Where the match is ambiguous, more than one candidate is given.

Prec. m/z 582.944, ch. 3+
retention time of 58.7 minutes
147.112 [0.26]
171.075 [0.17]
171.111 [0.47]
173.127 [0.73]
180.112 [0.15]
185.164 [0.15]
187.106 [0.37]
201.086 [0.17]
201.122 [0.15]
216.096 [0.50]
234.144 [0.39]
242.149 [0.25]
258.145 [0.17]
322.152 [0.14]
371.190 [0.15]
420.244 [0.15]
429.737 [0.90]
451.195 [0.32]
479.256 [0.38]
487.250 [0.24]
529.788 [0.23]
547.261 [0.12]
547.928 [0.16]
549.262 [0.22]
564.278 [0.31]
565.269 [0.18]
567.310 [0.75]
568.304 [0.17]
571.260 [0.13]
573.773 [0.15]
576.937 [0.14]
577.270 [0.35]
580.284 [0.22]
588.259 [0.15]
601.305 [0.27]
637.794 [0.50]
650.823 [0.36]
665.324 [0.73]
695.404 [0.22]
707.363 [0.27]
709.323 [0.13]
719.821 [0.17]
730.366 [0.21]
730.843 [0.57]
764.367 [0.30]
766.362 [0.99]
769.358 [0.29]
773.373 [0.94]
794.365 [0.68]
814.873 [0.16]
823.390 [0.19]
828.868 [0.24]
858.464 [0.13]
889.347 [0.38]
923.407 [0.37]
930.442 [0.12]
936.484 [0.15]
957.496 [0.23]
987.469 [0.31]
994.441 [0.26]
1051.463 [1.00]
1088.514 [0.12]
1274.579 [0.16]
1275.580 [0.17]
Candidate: TNAK(+58.01)DADDYKFSVSK
Posterior probability: 75%
Precursor neutral mass: 1745.810 Da
Fragment matches: [(766.362, "y13 2+"), (429.737, "y7 2+"), (567.310, "y5"), (730.843, "y12 2+"), (637.794, "y11 2+"), (216.096, "b2"), (234.144, "y2"), (889.347, "b8"), (577.270, "p-NH3 3+"), (147.112, "y1"), (487.250, "y8 2+"), (549.262, "y14 3+"), (580.284, "y10 2+"), (695.404, "y6"), (823.390, "y14 2+"), (1275.580, "y11 iso1"), (814.873, "y14-NH3 2+"), (1274.579, "y11"), (420.244, "y4"), (588.259, "b5"), (576.937, "p-H2O 3+"), (858.464, "y7"), (1088.514, "y9")]

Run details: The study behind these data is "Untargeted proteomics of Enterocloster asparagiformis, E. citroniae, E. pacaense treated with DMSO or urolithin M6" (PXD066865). Conditions of this sample: material: cell lysate; treatment: vehicle (DMSO); time: 4 h. Cleavage enzyme: trypsin. Measured on Orbitrap Fusion.